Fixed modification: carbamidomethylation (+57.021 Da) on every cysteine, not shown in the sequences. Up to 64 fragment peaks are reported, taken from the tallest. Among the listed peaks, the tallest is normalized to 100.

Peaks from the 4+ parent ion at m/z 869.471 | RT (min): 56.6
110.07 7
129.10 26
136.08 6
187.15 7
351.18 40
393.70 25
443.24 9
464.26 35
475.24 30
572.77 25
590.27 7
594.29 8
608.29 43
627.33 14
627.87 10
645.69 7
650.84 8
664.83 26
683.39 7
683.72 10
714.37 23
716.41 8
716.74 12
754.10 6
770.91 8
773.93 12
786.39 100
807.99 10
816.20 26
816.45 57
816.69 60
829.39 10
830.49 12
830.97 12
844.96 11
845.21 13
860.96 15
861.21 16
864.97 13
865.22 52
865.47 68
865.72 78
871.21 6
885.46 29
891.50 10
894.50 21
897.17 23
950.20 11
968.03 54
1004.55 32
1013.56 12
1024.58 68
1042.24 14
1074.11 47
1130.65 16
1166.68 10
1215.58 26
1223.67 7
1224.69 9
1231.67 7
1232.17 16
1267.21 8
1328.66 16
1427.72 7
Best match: VNHLYSDLSDALVIFQLYEKIKVPVDWNR
Estimated probability: 99%
Share of listed intensity explained: 77% | Cleavages seen: 19 of 28 | Protein: Plastin-2 (LCP1, P13796) | Location: 413-441 | Precursor neutral mass: 3473.855 Da
Ion assignments: 110.07 -> imm. H | 136.08 -> imm. Y | 351.18 -> b3 | 393.70 -> y6++ | 443.24 -> y7++ | 464.26 -> b4 | 475.24 -> y3 | 572.77 -> b10++ | 590.27 -> y4 | 608.29 -> b11++ | 627.33 -> b5 | 627.87 -> y10++ | 645.69 -> y15+++ | 664.83 -> b12++ | 683.39 -> y16+++ | 683.72 -> y16+++ 13C | 714.37 -> b6 | 716.41 -> y17+++ | 716.74 -> y17+++ 13C | 754.10 -> y18+++ | 770.91 -> b14++ | 773.93 -> y12++ | 786.39 -> y6 | 829.39 -> b7 | 864.97 -> prec-H2O++++ | 865.22 -> prec-NH3++++ | 865.47 -> prec-NH3++++ 13C | 865.72 -> prec-NH3++++ 13C2 | 885.46 -> y7 | 894.50 -> y14++ | 897.17 -> b23+++ | 950.20 -> y24+++ | 968.03 -> y15++ | 1004.55 -> y25+++ | 1013.56 -> y8 | 1024.58 -> y16++ | 1042.24 -> y26+++ | 1074.11 -> y17++ | 1130.65 -> y18++ | 1215.58 -> b11 | 1231.67 -> b21++ | 1232.17 -> b21++ 13C | 1267.21 -> y21++ | 1328.66 -> b12 | 1427.72 -> b13

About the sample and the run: The sample was sourced from Homo sapiens. Proteins were proteolysed with trypsin. How were the ions fragmented? By HCD.